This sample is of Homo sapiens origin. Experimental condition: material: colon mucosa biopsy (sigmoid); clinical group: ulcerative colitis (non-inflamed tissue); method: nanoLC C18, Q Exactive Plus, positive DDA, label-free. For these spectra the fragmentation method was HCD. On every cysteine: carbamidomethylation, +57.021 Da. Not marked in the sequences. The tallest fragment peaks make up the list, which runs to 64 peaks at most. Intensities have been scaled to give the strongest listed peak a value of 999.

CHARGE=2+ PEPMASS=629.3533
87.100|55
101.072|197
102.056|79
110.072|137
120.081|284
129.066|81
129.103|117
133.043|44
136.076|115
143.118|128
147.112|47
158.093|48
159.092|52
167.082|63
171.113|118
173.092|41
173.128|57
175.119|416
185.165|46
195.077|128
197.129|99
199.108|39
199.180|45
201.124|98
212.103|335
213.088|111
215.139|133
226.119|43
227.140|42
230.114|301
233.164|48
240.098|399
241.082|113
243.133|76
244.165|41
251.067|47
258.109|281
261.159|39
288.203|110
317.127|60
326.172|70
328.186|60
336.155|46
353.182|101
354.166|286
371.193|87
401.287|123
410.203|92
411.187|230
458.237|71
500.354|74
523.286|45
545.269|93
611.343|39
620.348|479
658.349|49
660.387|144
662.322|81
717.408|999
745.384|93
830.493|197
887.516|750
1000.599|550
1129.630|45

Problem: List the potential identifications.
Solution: QELGLGCVLIR - near certain, 99%

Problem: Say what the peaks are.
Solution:
175.12 y1
288.20 y2
401.29 y3
500.35 y4
660.39 y5
717.41 y6
830.49 y7
887.52 y8
1000.60 y9
258.11 b2
371.19 b3
158.09 y1-NH3
240.10 b2-H2O
241.08 b2-NH3
353.18 b3-H2O
354.17 b3-NH3
410.20 b4-H2O
411.19 b4-NH3
523.29 b5-H2O
101.07 a1
230.11 a2
620.35 p-H2O^2
143.12 LG-CO internal
171.11 LG internal
215.14 EL-CO internal
243.13 EL internal
317.13 GCV internal
102.06 imm. E
133.04 imm. C(cam)

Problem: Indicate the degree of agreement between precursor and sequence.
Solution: Calc. m/z 629.3528, error +0.8 ppm.

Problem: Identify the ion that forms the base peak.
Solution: You are looking at y6 at m/z 717.408, which corresponds to the last 6 residues (GCVLIR), charge 1+.